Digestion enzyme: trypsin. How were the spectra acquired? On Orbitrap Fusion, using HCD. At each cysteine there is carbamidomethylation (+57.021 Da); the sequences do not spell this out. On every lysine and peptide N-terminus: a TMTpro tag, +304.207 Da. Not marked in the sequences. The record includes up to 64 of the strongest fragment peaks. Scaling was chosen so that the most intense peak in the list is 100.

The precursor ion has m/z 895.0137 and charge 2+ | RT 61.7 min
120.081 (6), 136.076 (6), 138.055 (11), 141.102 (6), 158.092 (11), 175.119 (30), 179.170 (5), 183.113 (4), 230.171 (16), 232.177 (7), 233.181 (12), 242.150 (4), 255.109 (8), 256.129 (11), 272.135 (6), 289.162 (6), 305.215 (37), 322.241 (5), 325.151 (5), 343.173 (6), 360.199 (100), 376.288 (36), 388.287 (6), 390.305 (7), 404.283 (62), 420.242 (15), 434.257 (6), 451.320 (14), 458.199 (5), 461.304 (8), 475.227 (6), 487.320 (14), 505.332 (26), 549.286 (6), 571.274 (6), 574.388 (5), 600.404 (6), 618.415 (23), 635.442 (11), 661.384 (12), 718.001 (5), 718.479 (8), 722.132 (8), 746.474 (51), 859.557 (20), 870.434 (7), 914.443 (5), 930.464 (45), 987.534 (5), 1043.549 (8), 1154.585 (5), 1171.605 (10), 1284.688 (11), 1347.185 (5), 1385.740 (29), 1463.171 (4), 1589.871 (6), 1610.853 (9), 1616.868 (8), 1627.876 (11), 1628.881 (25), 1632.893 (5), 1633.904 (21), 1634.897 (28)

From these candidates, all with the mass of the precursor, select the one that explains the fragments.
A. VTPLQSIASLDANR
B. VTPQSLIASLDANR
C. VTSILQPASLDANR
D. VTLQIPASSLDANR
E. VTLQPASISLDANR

D, VTLQIPASSLDANR.

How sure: 99%
Explained peaks: 158.092 y1-NH3 | 175.119 y1 | 242.150 LQ internal | 256.129 PAS internal | 272.135 y2-NH3 | 289.162 y2 | 305.215 intact tag | 343.173 y3-NH3 | 360.199 y3 | 376.288 a1 | 404.283 b1 | 458.199 y4-NH3 | 475.227 y4 | 487.320 b2-H2O | 505.332 b2 | 571.274 PASSLD internal | 600.404 b3-H2O | 618.415 b3 | 718.479 a4 | 746.474 b4 | 859.557 b5 | 930.464 y9 | 1043.549 y10 | 1154.585 y11-NH3 | 1171.605 y11 | 1284.688 y12 | 1385.740 y13